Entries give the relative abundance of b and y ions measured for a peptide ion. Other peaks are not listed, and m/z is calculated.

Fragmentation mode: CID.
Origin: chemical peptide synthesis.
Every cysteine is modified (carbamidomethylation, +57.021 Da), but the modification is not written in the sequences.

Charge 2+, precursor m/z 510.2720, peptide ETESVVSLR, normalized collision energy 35
175.12 4 y_1
231.10 2 b_2
288.20 8 y_2
360.14 1 b_3
375.24 79 y_3
395.23 1 y_7^2
474.30 100 y_4
546.24 5 b_5
573.37 12 y_5
645.31 3 b_6
660.40 12 y_6
789.45 7 y_7

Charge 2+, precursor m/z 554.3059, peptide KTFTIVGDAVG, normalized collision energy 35
175.11 4 y_2
377.22 2 b_3
418.19 12 y_5
431.74 1 b_8^2
467.26 28 b_9^2
478.27 6 b_4
517.26 100 y_6
591.35 23 b_5
630.35 2 y_7
690.42 30 b_6
731.39 2 y_8
747.44 2 b_7
862.47 5 b_8
933.50 49 b_9

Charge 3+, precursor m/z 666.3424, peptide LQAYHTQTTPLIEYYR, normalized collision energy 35
242.15 5 b_2
313.19 3 b_3
338.18 7 y_2
372.19 3 y_5^2
421.71 3 b_7^2
472.24 7 b_8^2
477.26 100 y_7^2
501.25 17 y_3
522.76 24 b_9^2
527.78 14 y_8^2
571.29 5 b_10^2
578.31 5 y_9^2
613.31 10 b_5
627.83 20 b_11^2
630.29 37 y_4
642.34 3 y_10^2
684.37 8 b_12^2
714.36 3 b_6
743.37 32 y_5
748.89 8 b_13^2
761.39 3 y_12^2
830.42 7 b_14^2
842.42 8 b_7
856.46 12 y_6
878.44 80 y_14^2
942.47 7 y_15^2
943.46 7 b_8
953.51 92 y_7
1044.51 27 b_9
1054.56 5 y_8
1155.60 3 y_9